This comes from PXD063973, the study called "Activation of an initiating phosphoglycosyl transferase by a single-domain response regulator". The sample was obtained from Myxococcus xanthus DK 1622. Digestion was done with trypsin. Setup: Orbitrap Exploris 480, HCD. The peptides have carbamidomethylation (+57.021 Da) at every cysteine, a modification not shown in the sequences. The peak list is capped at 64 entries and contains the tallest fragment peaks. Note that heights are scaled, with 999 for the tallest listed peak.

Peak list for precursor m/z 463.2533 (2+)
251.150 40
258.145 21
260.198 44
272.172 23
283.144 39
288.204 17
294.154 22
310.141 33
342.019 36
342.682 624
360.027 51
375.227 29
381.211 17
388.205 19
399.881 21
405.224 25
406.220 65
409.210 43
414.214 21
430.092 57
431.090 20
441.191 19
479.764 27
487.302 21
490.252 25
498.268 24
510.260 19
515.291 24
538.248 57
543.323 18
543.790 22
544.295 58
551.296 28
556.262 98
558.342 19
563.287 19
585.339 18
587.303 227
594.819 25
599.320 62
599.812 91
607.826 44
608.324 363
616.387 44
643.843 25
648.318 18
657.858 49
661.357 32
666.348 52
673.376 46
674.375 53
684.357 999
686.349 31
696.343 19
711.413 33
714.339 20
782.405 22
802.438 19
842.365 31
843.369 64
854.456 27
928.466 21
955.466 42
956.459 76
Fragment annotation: {"258.145": "y2-H2O", "294.154": "y5++", "310.141": "internal PPD", "342.682": "y6++", "375.227": "y3", "409.210": "internal PPDV", "490.252": "y4", "538.248": "internal PPDVE", "587.303": "y5", "666.348": "y6-H2O", "684.357": "y6", "854.456": "y8"}
First choice: AGLPPDVEK
Posterior probability: 0.99
Modifications: none
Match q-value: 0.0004
Order not fixed by the main ion series: G2-L3, V7-K9